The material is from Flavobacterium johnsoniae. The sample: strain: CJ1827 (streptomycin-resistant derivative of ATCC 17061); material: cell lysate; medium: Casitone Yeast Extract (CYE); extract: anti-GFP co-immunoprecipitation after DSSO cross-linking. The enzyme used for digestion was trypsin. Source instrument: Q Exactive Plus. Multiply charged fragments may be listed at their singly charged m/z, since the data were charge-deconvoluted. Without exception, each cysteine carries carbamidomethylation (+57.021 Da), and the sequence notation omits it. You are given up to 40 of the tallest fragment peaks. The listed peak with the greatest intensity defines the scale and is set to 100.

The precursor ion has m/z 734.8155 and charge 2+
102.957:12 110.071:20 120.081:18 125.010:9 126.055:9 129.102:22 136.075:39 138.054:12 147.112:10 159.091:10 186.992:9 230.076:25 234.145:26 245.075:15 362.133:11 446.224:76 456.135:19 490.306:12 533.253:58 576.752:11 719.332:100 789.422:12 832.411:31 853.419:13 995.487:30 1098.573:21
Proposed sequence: GGDEDYIWSPDSK
Estimated probability: 99%
Mods: none | Elemental formula: C64H89N15O25 | Theoretical neutral mass: 1467.6154 Da | Error: +0.7 ppm | Matched intensity: 73% | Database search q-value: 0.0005 | Neutral mass: 1467.616 Da
Peaks accounted for: 719.332 = y6+ | 446.224 = y4+ | 533.253 = y5+ | 136.075 = imm. Y | 832.411 = y7+ | 995.487 = y8+ | 234.145 = y2+ | 230.076 = b3+ | 129.102 = y1-H2O+ | 456.135 = b5-H2O+ | 245.075 = DE internal | 159.091 = imm. W | 147.112 = y1+